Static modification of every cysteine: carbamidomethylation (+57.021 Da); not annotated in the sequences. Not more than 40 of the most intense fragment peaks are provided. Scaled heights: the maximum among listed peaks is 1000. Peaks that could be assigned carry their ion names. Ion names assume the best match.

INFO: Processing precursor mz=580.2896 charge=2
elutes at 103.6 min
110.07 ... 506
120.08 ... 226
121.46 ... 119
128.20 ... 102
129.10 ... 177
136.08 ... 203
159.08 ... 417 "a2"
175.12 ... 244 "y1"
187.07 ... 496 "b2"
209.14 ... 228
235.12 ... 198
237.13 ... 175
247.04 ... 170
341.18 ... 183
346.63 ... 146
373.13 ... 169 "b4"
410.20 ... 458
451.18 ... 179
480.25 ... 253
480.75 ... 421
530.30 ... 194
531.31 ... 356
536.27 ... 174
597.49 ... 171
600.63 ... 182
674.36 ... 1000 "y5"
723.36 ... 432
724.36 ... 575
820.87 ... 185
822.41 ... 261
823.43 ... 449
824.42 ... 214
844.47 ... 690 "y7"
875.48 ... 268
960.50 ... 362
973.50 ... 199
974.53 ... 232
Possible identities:
  DAEGIAEWLR 99%
Formula: C51H78N14O17
Precursor error: -2.0 ppm
Intensity explained: 27%
Precursor neutral mass: 1158.565 Da
Order not fixed by the main ion series: D1-A2, A6-L9

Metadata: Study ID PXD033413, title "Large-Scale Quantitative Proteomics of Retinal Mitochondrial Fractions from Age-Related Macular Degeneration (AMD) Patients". Biological source: Homo sapiens. Sample details: material: retinal pigment epithelium, organelle-enriched fraction; clinical group: early AMD (Minnesota Grading System stage 2). The proteins underwent trypsin digestion. MS instrument: Orbitrap Fusion Lumos.